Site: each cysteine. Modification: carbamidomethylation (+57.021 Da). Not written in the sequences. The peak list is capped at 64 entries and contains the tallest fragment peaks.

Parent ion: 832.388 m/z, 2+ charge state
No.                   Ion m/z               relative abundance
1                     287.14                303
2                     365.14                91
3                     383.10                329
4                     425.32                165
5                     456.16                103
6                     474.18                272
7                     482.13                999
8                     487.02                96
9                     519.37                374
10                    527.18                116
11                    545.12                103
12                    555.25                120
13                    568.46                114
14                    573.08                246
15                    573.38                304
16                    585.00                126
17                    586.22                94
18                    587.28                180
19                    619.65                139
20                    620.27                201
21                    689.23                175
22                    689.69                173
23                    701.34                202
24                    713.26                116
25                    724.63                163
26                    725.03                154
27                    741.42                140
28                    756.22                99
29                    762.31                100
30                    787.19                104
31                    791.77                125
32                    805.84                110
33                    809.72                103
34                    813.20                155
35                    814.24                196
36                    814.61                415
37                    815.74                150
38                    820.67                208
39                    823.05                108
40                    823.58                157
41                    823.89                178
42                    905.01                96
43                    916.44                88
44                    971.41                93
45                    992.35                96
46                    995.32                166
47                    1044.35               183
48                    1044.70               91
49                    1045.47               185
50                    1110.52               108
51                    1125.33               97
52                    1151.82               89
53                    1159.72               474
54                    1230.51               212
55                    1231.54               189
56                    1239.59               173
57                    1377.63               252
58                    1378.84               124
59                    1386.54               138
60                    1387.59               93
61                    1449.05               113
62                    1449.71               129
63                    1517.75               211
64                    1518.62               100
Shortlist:
1) SQAFADQSKFEFMK: 0.99
Formula: C75H110N18O23S
Monoisotopic mass: 1662.7712 Da
Intensity explained: 37%
Bond coverage: 11 of 13
Protein match: Histidine kinase/HSP90-like ATPase domain-containing protein (AB1Y20_016656, A0AB34ICA3)
Position in protein: 671-684
Measured neutral mass: 1662.761 Da
Order not shown by the fragments: S1-Q2, S8-K9
Fragment annotation: 425.32 = y3, 701.34 = y5, 916.44 = y7, 1159.72 = y9, 1230.51 = y10, 1377.63 = y11, 725.03 = y12++, 287.14 = b3, 620.27 = b6, 482.13 = b9++, 1110.52 = b10, 1239.59 = b11, 1386.54 = b12, 1517.75 = b13, 823.58 = precursor-H2O++, 1231.54 = y10 isotope, 1387.59 = b12 isotope, 1518.62 = b13 isotope

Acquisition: Species sampled: Prymnesium parvum. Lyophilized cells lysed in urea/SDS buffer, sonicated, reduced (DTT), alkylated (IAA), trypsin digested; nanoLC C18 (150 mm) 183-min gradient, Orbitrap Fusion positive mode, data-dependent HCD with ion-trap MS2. Recorded for this sample: strain: 12B1; material: lyophilized cell pellet; extract: tryptic peptides (urea/SDS lysate). Proteins were proteolysed with trypsin. Instrument and fragmentation method: Orbitrap Fusion, CID. Low-resolution MS/MS; allow 0.5 m/z on fragment masses.